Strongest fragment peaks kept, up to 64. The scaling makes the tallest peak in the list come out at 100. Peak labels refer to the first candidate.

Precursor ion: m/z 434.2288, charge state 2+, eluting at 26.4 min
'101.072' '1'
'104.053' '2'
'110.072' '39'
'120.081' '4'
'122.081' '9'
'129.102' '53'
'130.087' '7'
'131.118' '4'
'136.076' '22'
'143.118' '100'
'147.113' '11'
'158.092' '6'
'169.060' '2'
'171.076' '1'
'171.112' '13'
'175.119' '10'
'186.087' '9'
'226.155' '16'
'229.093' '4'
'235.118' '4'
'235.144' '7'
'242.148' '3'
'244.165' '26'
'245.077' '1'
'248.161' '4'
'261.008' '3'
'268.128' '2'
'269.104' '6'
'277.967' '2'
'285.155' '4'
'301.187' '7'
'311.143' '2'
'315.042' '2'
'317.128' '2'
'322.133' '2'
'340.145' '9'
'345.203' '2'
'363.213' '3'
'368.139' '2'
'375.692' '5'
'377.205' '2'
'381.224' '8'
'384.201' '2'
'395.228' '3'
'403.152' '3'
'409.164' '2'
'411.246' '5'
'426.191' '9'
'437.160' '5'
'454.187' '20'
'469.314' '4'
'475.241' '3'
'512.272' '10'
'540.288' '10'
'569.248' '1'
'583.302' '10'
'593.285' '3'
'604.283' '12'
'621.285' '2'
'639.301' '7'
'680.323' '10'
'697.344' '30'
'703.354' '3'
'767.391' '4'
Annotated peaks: 104.053 -> imm M; 110.072 -> imm H; 129.102 -> y(1)-H2O; 130.087 -> y(1)-NH3; 143.118 -> a(2); 147.113 -> y(1); 158.092 -> internal-NA-CO; 171.112 -> b(2); 186.087 -> internal-NA; 226.155 -> y(2)-H2O; 235.118 -> internal-HP; 244.165 -> y(2); 268.128 -> b(3)-NH3; 269.104 -> internal-MH; 285.155 -> b(3); 317.128 -> internal-NAM; 340.145 -> internal-AMH; 363.213 -> y(3)-H2O; 381.224 -> y(3); 454.187 -> internal-NAMH; 583.302 -> y(5); 680.323 -> y(6)-NH3; 697.344 -> y(6)
Candidates:
#1 GINAMHPK (99%)
Chemical formula: C37H62N12O10S
Error: -0.2 ppm
Neutral mass: 866.443 Da
Order taken from the database: G1-I2, A4-M5

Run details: Peptides were generated by digestion with trypsin. Instrument of acquisition: Q Exactive.